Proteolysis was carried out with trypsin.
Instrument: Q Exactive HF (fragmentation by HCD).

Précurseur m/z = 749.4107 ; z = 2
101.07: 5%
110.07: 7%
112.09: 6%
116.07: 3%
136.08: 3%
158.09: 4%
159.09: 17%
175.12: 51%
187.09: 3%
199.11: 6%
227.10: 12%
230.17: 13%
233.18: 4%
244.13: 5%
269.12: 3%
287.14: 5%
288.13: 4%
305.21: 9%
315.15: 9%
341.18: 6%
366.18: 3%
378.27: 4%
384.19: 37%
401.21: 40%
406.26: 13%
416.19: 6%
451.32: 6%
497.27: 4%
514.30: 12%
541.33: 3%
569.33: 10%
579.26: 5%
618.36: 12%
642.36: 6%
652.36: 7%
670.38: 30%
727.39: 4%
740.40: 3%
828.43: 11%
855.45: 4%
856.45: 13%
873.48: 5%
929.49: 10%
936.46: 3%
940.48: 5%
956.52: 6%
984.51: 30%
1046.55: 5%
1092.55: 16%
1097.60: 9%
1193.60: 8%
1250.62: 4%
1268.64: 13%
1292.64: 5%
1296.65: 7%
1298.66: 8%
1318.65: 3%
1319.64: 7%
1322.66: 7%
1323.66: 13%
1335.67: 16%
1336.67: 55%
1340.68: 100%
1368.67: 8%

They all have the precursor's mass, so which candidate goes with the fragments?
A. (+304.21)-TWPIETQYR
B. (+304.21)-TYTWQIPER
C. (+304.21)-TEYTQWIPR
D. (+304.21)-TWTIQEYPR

Candidate B.

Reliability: 99%
Assigned peaks:
ion	m/z
y1	175.12
y3	401.21
y4	514.30
y5	642.36
y6	828.43
y7	929.49
y8	1092.55
b1	406.26
b2	569.33
b3	670.38
b4	856.45
b5	984.51
b6	1097.60
y1-NH3	158.09
y2-NH3	287.14
y3-NH3	384.19
y4-NH3	497.27
b3-H2O	652.36
a1	378.27
a2	541.33
a5	956.52
p-H2O 2+	740.40
internal PE-CO	199.11
internal PE	227.10
internal TW	288.13
internal WQ	315.15
internal TWQ	416.19
internal YTWQ	579.26
immonium Q	101.07
immonium R-NH3	112.09
immonium Y	136.08
immonium W	159.09
tag ion	305.21